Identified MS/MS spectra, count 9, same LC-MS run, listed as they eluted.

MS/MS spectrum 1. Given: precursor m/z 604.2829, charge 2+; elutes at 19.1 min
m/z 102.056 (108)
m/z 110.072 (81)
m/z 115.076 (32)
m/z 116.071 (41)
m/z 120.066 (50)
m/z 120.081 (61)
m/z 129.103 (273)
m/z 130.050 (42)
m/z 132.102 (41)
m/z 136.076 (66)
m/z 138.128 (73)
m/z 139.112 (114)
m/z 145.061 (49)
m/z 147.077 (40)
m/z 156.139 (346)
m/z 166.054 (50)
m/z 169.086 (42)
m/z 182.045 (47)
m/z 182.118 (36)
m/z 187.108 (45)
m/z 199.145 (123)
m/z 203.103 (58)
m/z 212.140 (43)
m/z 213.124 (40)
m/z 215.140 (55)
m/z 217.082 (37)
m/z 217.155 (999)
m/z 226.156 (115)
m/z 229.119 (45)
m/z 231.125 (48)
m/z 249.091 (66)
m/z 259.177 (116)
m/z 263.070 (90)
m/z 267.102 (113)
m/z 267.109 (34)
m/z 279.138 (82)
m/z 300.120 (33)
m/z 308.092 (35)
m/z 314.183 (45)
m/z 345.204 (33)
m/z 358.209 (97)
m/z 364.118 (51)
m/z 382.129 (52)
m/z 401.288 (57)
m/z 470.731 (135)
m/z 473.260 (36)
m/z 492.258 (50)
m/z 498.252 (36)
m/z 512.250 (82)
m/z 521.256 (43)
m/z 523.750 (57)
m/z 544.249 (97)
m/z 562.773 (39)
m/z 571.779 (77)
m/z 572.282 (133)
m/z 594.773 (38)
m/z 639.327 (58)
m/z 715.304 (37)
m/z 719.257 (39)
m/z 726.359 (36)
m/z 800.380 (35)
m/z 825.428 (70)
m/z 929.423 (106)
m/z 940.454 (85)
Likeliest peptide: KTQPTDEEM(+15.99)L (0.90)
Explained intensity: 14%; Protein: Acyl-CoA-binding protein (Dbi, P31786)
Matched peaks:
| m/z | ion |
|---|---|
| 572.282 | precursor-CH4SO++ |
| 102.056 | E immonium |
| 929.423 | b8+ |
| 358.209 | b3+ |
| 279.138 | y2+ |
| 215.140 | y2-CH4SO+ |
| 212.140 | b2-H2O+ |
| 132.102 | y1+ |
| 213.124 | b2-NH3+ |
| 800.380 | b7+ |

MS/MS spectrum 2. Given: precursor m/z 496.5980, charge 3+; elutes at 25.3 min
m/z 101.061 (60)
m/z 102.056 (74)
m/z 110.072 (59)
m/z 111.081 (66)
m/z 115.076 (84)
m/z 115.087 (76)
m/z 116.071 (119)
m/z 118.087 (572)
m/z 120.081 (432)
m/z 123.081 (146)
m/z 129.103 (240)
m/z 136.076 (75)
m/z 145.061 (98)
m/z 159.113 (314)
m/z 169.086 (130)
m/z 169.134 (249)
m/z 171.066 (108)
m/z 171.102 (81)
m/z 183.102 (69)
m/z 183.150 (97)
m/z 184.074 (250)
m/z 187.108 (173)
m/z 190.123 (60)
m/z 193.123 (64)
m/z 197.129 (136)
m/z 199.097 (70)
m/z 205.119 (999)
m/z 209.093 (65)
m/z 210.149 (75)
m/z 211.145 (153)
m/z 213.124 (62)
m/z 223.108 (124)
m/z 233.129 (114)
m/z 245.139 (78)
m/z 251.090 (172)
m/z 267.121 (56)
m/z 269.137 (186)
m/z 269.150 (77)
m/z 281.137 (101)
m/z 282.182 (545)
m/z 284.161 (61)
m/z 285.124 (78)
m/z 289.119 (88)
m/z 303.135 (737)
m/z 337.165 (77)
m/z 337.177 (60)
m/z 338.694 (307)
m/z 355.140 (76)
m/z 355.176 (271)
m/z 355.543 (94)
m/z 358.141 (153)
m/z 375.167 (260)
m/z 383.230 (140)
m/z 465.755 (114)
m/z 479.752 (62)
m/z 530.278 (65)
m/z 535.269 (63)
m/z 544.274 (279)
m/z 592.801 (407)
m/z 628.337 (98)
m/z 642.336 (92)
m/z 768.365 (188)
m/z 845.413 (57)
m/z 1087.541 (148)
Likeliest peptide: GSGGKGKSGEIEPVSV (0.90)
Explained intensity: 33%
Matched peaks:
| m/z | ion |
|---|---|
| 205.119 | y2+ |
| 118.087 | y1+ |
| 592.801 | b13++ |
| 544.274 | b12++ |
| 184.074 | b3-H2O+ |
| 187.108 | y2-H2O+ |
| 1087.541 | b12+ |
| 383.230 | y4-H2O+ |
| 145.061 | b2+ |
| 642.336 | b14++ |
| 102.056 | E immonium |
| 535.269 | b12-H2O++ |
| 479.752 | b11++ |
| 284.161 | PVS internal |
| 845.413 | b10+ |

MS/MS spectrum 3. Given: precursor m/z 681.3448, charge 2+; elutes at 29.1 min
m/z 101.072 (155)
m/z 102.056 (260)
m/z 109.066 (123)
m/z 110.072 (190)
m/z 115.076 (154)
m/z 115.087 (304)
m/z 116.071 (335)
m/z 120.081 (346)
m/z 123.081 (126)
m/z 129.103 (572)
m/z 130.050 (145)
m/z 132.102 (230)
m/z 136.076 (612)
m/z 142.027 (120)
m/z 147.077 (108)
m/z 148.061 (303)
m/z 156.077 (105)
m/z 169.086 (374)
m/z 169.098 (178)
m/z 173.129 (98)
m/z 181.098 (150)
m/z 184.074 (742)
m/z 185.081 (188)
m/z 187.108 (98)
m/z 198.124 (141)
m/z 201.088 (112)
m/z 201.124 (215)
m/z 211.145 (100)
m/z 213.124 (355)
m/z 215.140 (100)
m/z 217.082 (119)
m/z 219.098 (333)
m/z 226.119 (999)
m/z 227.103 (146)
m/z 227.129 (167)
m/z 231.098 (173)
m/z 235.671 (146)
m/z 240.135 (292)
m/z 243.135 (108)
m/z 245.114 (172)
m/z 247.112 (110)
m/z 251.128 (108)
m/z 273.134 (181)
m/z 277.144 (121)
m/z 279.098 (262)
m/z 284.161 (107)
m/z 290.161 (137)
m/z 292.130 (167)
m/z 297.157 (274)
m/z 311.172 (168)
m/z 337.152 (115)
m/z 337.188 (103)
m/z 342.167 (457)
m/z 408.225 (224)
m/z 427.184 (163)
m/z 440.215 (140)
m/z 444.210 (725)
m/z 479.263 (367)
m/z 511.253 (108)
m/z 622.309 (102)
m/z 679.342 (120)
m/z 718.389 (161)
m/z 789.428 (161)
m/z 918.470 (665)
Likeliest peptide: APAPAAPAAAEPQAE (0.99)
Explained intensity: 33%; Protein: Brain acid soluble protein 1 (Basp1, Q91XV3)
Matched peaks:
| m/z | ion |
|---|---|
| 444.210 | y4+ |
| 918.470 | b11+ |
| 479.263 | b6+ |
| 219.098 | y2+ |
| 148.061 | y1+ |
| 240.135 | b3+ |
| 297.157 | PQA internal |
| 102.056 | E immonium |
| 408.225 | b5+ |
| 169.098 | b2+ |
| 311.172 | APAA internal |
| 427.184 | y4-NH3+ |
| 718.389 | b9+ |
| 789.428 | b10+ |
| 101.072 | Q immonium |
| 130.050 | y1-H2O+ |
| 440.215 | PAAAE internal |
| 201.088 | y2-H2O+ |
| 337.188 | b4+ |

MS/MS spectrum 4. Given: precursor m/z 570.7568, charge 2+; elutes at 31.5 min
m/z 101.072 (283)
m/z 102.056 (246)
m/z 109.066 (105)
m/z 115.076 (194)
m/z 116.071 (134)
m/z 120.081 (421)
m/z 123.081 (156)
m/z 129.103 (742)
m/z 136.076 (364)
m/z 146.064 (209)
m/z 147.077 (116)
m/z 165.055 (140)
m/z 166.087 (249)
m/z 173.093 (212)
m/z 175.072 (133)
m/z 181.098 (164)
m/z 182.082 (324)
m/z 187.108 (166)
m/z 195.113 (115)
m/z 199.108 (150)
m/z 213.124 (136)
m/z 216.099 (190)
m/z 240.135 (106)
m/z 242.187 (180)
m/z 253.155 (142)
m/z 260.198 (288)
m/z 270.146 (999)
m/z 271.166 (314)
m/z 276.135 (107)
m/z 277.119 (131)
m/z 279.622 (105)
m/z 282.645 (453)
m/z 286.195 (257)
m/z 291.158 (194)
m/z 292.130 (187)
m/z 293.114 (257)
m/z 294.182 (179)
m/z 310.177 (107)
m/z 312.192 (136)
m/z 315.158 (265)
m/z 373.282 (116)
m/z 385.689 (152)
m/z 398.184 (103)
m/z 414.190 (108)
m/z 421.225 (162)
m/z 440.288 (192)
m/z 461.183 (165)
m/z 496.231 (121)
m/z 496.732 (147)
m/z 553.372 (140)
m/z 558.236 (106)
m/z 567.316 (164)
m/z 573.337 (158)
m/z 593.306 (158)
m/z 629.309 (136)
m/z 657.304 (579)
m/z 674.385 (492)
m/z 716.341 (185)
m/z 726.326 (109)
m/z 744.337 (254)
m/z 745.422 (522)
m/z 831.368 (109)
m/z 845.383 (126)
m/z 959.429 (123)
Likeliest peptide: (+42.01)-M(+15.99)RDPVSSQY (0.99)
Explained intensity: 25%; Protein: Protein AF1q (Mllt11, P97783)
Matched peaks:
| m/z | ion |
|---|---|
| 657.304 | b5+ |
| 136.076 | Y immonium |
| 182.082 | y1+ |
| 101.072 | Q immonium |
| 293.114 | y2-NH3+ |
| 744.337 | b6+ |
| 292.130 | y2-H2O+ |
| 716.341 | a6+ |
| 461.183 | b3+ |
| 593.306 | b5-CH4SO+ |
| 629.309 | a5+ |
| 959.429 | b8+ |
| 831.368 | b7+ |
| 726.326 | b6-H2O+ |
| 558.236 | b4+ |
| 279.622 | b4++ |

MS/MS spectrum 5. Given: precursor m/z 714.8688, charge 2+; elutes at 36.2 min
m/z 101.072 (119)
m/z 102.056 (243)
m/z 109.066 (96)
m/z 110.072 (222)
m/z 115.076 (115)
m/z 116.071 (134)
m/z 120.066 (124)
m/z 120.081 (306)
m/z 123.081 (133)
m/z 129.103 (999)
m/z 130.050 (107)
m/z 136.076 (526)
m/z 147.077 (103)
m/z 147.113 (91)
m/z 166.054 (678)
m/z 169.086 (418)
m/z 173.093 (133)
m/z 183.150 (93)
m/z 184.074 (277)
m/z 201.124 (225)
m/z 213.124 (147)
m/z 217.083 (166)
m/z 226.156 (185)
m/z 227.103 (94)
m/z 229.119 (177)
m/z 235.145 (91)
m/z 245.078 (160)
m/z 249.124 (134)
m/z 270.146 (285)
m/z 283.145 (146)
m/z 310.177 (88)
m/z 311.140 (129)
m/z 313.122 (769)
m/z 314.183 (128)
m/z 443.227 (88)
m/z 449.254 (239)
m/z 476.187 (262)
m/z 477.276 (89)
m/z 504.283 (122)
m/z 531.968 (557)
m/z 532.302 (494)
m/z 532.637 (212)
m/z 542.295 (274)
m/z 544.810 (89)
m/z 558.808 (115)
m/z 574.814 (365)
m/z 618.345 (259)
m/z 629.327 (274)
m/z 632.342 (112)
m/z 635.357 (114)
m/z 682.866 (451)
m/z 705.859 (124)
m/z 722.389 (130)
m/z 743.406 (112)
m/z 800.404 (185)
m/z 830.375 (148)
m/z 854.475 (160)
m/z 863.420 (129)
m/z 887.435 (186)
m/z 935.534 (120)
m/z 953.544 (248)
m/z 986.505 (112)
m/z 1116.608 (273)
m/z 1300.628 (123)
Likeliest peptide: KGQEVSPKVYFM(+15.99) (0.99)
Explained intensity: 44%; Protein: Ubiquitin carboxyl-terminal hydrolase isozyme L1 (Uchl1, Q9R0P9)
Matched peaks:
| m/z | ion |
|---|---|
| 313.122 | y2+ |
| 166.054 | y1+ |
| 136.076 | Y immonium |
| 682.866 | precursor-CH4SO++ |
| 120.081 | F immonium |
| 542.295 | b5+ |
| 629.327 | b6+ |
| 1116.608 | b10+ |
| 476.187 | y3+ |
| 953.544 | b9+ |
| 102.056 | E immonium |
| 887.435 | y7+ |
| 800.404 | y6+ |
| 854.475 | b8+ |
| 249.124 | y2-CH4SO+ |
| 314.183 | b3+ |
| 705.859 | precursor-H2O++ |
| 1300.628 | y11+ |
| 935.534 | b9-H2O+ |
| 101.072 | Q immonium |
| 558.808 | b10++ |
| 635.357 | PKVYF internal |
| 986.505 | y8+ |
| 632.342 | b11++ |
| 477.276 | b9++ |
| 443.227 | b4+ |

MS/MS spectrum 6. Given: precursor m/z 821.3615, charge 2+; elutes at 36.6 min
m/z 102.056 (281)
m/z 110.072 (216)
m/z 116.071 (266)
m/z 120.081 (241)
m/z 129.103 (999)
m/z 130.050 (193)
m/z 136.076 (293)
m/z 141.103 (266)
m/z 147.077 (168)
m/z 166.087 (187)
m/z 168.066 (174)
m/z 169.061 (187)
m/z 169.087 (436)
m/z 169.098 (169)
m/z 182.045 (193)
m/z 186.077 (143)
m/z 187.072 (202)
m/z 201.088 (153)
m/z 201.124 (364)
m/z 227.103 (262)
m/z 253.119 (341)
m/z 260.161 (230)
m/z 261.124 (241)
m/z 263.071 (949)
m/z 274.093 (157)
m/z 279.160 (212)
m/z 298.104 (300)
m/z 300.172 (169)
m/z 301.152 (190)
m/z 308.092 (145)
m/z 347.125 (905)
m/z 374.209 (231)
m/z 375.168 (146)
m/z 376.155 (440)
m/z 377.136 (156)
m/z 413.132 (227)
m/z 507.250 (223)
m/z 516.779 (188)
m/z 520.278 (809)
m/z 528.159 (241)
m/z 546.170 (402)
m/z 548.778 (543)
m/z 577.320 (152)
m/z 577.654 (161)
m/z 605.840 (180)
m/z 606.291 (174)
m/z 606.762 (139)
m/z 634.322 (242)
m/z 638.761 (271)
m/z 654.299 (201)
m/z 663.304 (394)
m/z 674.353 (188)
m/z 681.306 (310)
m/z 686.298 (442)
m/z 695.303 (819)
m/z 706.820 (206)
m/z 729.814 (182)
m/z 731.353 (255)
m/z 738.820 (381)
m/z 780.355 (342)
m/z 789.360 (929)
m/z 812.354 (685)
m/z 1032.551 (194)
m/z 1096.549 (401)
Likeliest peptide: EGEDDPDRSM(+15.99)KLSF (0.90)
Explained intensity: 40%; Protein: Chromogranin-A (Chga, P26339)
Matched peaks:
| m/z | ion |
|---|---|
| 789.360 | precursor-CH4SO++ |
| 695.303 | b12++ |
| 812.354 | precursor-H2O++ |
| 548.778 | y9++ |
| 686.298 | b12-H2O++ |
| 546.170 | b5+ |
| 1096.549 | y9+ |
| 738.820 | b13++ |
| 253.119 | y2+ |
| 298.104 | b3-H2O+ |
| 102.056 | a1+ |
| 638.761 | b11++ |
| 731.353 | PDRSM(+15.99)K internal |
| 120.081 | F immonium |
| 528.159 | b5-H2O+ |
| 413.132 | b4-H2O+ |
| 187.072 | b2+ |
| 1032.551 | y9-CH4SO+ |
| 516.779 | y9-CH4SO++ |
| 166.087 | y1+ |
| 169.061 | b2-H2O+ |
| 729.814 | b13-H2O++ |
| 606.291 | y10++ |

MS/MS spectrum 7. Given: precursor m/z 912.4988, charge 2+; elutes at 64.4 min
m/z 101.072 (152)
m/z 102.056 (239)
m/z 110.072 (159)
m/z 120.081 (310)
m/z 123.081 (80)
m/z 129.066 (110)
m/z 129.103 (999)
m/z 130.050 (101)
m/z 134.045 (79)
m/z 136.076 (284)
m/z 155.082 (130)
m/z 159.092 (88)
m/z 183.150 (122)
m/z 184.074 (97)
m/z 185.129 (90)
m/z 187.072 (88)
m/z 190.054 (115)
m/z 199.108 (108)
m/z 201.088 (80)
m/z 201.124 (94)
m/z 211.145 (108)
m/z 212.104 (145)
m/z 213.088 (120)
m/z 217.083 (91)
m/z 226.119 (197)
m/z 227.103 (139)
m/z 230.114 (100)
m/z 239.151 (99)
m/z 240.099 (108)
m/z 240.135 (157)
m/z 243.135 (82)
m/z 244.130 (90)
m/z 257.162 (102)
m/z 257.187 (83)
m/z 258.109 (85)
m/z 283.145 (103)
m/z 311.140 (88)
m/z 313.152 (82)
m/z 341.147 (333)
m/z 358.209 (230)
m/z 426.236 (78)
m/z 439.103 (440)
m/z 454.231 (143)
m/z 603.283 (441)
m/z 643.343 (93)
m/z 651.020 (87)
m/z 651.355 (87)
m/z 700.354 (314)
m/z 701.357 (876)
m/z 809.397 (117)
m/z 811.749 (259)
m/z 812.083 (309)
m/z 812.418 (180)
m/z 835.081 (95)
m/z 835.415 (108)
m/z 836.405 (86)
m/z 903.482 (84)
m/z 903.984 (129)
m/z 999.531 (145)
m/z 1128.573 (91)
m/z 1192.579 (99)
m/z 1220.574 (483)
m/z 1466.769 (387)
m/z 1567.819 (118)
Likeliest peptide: KQTPQLEAWVREPLE (0.90)
Explained intensity: 20%; Protein: Pro-thyrotropin-releasing hormone (Trh, Q62361)
Matched peaks:
| m/z | ion |
|---|---|
| 1466.769 | b12+ |
| 102.056 | E immonium |
| 358.209 | b3+ |
| 240.135 | b2-NH3+ |
| 101.072 | Q immonium |
| 999.531 | y8+ |
| 903.984 | precursor-NH3++ |
| 1567.819 | y13+ |
| 257.162 | b2+ |
| 130.050 | y1-H2O+ |
| 239.151 | b2-H2O+ |
| 643.343 | y5+ |
| 1128.573 | y9+ |
| 159.092 | W immonium |
| 903.482 | precursor-H2O++ |
| 243.135 | y2-H2O+ |

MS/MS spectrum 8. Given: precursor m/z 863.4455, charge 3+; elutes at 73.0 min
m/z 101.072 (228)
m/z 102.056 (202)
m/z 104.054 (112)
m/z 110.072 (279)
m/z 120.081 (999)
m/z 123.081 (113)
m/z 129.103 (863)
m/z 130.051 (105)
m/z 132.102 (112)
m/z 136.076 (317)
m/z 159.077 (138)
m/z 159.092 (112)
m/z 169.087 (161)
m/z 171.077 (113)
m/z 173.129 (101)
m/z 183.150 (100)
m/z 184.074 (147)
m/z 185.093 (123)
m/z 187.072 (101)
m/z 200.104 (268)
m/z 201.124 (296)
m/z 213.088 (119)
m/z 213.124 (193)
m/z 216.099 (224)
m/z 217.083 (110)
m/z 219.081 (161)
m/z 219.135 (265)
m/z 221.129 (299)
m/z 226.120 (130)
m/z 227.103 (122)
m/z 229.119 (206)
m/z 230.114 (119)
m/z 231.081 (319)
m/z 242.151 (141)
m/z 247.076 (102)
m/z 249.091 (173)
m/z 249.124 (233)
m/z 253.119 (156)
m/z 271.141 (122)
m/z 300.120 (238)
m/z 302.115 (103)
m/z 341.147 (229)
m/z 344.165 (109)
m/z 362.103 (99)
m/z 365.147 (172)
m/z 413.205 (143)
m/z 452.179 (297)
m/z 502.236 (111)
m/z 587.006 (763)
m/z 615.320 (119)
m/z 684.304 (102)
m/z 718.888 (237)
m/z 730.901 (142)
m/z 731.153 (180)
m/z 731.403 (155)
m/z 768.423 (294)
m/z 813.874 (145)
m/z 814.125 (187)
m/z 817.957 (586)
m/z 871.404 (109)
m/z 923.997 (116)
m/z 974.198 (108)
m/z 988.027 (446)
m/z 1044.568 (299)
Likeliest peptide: AQATGKPAQYIAVHVVPDQLM(+15.99)TFS (0.90)
Explained intensity: 35%; Protein: Macrophage migration inhibitory factor (Mif, P34884)
Matched peaks:
| m/z | ion |
|---|---|
| 120.081 | F immonium |
| 817.957 | b16++ |
| 988.027 | b19++ |
| 136.076 | Y immonium |
| 1044.568 | b20++ |
| 768.423 | b15++ |
| 110.072 | H immonium |
| 200.104 | b2+ |
| 718.888 | b14++ |
| 341.147 | PDQ internal |
| 101.072 | Q immonium |
| 253.119 | y2+ |
| 271.141 | b3+ |
| 230.114 | ATG internal |
| 923.997 | b18++ |
| 104.054 | M immonium |

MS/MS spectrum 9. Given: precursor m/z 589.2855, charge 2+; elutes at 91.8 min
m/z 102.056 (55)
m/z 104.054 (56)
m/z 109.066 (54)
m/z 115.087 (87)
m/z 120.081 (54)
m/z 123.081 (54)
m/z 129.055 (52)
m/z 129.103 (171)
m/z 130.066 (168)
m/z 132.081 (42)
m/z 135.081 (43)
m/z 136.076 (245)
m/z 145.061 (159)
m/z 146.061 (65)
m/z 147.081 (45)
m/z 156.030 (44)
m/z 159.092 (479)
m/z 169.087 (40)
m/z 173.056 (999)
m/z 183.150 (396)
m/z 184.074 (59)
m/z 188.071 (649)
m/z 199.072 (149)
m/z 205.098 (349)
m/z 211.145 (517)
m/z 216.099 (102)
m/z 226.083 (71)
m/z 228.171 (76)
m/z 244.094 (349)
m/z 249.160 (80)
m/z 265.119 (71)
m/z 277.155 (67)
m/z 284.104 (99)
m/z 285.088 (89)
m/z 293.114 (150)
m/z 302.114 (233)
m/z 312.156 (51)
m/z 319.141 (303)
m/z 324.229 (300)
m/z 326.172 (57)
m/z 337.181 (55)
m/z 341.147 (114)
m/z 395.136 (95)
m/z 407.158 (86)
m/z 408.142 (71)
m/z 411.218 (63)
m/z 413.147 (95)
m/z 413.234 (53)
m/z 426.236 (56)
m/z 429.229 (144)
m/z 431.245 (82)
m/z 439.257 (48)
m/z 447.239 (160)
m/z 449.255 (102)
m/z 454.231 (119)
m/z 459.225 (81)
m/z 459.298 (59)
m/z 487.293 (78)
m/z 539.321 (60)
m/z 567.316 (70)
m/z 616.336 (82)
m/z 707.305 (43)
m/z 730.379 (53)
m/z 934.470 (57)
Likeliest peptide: DGAPLLYENW (0.99)
Explained intensity: 63%; Protein: Brevican core protein (Bcan, Q61361)
Matched peaks:
| m/z | ion |
|---|---|
| 173.056 | b2+ |
| 211.145 | PL internal |
| 159.092 | W immonium |
| 183.150 | PL-CO internal |
| 205.098 | y1+ |
| 244.094 | b3+ |
| 319.141 | y2+ |
| 324.229 | PLL internal |
| 136.076 | Y immonium |
| 302.114 | y2-NH3+ |
| 145.061 | a2+ |
| 293.114 | YE internal |
| 454.231 | b5+ |
| 341.147 | b4+ |
| 216.099 | a3+ |
| 407.158 | YEN internal |
| 616.336 | PLLYE internal |
| 249.160 | LY-CO internal |
| 487.293 | PLLY internal |
| 226.083 | b3-H2O+ |
| 265.119 | YE-CO internal |
| 567.316 | b6+ |
| 277.155 | LY internal |
| 539.321 | a6+ |
| 934.470 | y7+ |
| 426.236 | a5+ |
| 102.056 | E immonium |
| 730.379 | b7+ |
| 707.305 | y5-NH3+ |

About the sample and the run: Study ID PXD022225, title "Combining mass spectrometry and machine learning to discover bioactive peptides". Origin (species): Mus musculus. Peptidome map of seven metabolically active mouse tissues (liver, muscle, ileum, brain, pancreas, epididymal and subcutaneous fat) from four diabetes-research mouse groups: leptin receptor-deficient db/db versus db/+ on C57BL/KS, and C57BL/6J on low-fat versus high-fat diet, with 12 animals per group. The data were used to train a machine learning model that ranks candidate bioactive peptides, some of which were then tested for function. Keep in mind that nobody digested this sample with a protease before measuring it. Fragmentation was done with HCD.